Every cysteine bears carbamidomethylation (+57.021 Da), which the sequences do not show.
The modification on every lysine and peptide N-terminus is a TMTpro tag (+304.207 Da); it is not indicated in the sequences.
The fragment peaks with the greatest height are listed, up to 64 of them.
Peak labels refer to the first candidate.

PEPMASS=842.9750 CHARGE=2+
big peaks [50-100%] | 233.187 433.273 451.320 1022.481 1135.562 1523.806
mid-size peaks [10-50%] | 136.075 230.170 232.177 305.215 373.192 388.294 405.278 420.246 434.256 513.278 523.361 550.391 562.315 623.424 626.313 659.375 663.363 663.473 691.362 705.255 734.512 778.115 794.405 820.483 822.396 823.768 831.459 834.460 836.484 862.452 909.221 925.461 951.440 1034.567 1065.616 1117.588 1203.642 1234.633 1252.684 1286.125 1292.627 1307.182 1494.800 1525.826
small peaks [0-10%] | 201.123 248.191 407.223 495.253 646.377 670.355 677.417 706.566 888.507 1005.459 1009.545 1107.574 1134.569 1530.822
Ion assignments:
y(1) 451.320
y(2) 550.391
y(3) 663.473
y(4) 734.512
y(8) 1252.684
b(1) 433.273
b(2) 562.315
b(3) 691.362
b(4) 822.396
b(5) 951.440
b(6) 1022.481
b(7) 1135.562
b(8) 1234.633
b(6)-17 1005.459
a(1) 405.278
a(3) 663.363
a(4) 794.405
a(7) 1107.574
precursor-17^2 834.460
whole tag 305.215
Plausible peptides:
- QEEMEALVK | 99%
Bond coverage: 8 of 8; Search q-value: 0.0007; Cleavage: one end was not made by the enzyme; Residues whose order the peaks leave open: none

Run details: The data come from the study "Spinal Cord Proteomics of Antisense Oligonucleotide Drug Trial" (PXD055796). In terms of species, the sample is from Homo sapiens. The digestion used trypsin. Fragmentation was carried out by HCD, with Orbitrap Astral as the instrument.